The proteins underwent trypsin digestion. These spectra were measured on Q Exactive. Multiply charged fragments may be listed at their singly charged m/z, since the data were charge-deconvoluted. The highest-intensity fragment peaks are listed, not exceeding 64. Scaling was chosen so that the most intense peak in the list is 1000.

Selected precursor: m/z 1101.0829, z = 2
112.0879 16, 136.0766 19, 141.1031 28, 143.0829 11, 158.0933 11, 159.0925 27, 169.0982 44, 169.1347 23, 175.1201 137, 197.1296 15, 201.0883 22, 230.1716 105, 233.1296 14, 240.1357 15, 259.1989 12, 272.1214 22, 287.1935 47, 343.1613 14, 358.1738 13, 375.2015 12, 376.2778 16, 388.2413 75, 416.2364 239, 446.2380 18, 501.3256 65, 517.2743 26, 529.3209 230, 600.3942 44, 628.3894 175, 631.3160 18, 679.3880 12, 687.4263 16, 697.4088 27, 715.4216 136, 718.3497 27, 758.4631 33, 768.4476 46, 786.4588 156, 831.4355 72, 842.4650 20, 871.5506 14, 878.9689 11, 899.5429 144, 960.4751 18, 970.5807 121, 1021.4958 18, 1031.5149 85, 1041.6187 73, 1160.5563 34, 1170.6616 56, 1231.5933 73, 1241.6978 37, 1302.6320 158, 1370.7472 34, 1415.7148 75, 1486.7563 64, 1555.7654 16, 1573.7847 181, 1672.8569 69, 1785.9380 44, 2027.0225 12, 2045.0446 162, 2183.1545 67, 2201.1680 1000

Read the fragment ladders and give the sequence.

A precursor at m/z 1101.0829 with charge 2+ means a neutral mass of 2200.151 Da.

y ladder from the C-terminus, baseline water + proton = 19.018:
y1 175.1201: +156.1023 = R
y3 375.2015: +200.0814 = a gap, perhaps A + E
y4 446.2380: +71.0365 = A
y5 517.2743: +71.0363 = A
y6 631.3160: +114.0417 = N
y7 718.3497: +87.0337 = S
y8 831.4355: +113.0858 = L/I
y9 960.4751: +129.0396 = E
y10 1031.5149: +71.0398 = A
y11 1160.5563: +129.0414 = E
y12 1231.5933: +71.0370 = A
y13 1302.6320: +71.0387 = A
y14 1415.7148: +113.0828 = L/I
y15 1486.7563: +71.0415 = A
y16 1573.7847: +87.0284 = S
y17 1672.8569: +99.0722 = V
y18 1785.9380: +113.0811 = L/I
Intact peptide (MH+) less the final y ion: 415.22 = a gap, perhaps A + D, or E + G, after taking off the terminal +229.16

b ladder, starting at 1.007 for a proton, read from the N-terminus:
b1 287.1935: +286.1862 = G with the terminal +229.16
b2 416.2364: +129.0429 = E
b3 529.3209: +113.0845 = L/I
b4 628.3894: +99.0685 = V
b5 715.4216: +87.0322 = S
b6 786.4588: +71.0372 = A
b7 899.5429: +113.0841 = L/I
b8 970.5807: +71.0378 = A
b9 1041.6187: +71.0380 = A
b10 1170.6616: +129.0429 = E
b11 1241.6978: +71.0362 = A
b12 1370.7472: +129.0494 = E

What the steps support is [TMT6plex]-GELVSALAAEAELSNAA<gap 200.0814>R; they leave the rest open. L stands for leucine or isoleucine, which have the same mass.

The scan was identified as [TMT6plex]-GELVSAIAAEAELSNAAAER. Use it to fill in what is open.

The gap of 200.0814 is AE, calculated 200.080.
Its calculated mass is 2200.154 Da, and the precursor gives 2200.151.

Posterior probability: 99%
Fragment matches:
m/z 2201.1680: prec
m/z 416.2364: b2
m/z 529.3209: b3
m/z 1573.7847: y16
m/z 628.3894: b4
m/z 1302.6320: y13
m/z 786.4588: b6
m/z 899.5429: b7
m/z 175.1201: y1
m/z 715.4216: b5
m/z 970.5807: b8
m/z 230.1716: whole tag
m/z 1031.5149: y10
m/z 388.2413: a2
m/z 1415.7148: y14
m/z 1041.6187: b9
m/z 1231.5933: y12
m/z 831.4355: y8
m/z 1672.8569: y17
m/z 501.3256: a3
m/z 1486.7563: y15
m/z 1170.6616: b10
m/z 287.1935: b1
m/z 768.4476: b6-H2O
m/z 600.3942: a4
m/z 1785.9380: y18
m/z 1241.6978: b11
m/z 1160.5563: y11
m/z 1370.7472: b12
m/z 758.4631: a6
m/z 697.4088: b5-H2O
m/z 718.3497: y7
m/z 517.2743: y5
m/z 201.0883: int(AE)
m/z 446.2380: y4
m/z 960.4751: y9
m/z 631.3160: y6
m/z 687.4263: a5
m/z 1555.7654: y16-H2O
m/z 112.0879: imm(R-NH3)
m/z 871.5506: a7
m/z 343.1613: int(AAEA)
m/z 358.1738: y3-NH3
m/z 375.2015: y3
m/z 259.1989: a1
m/z 158.0933: y1-NH3
m/z 143.0829: int(AA)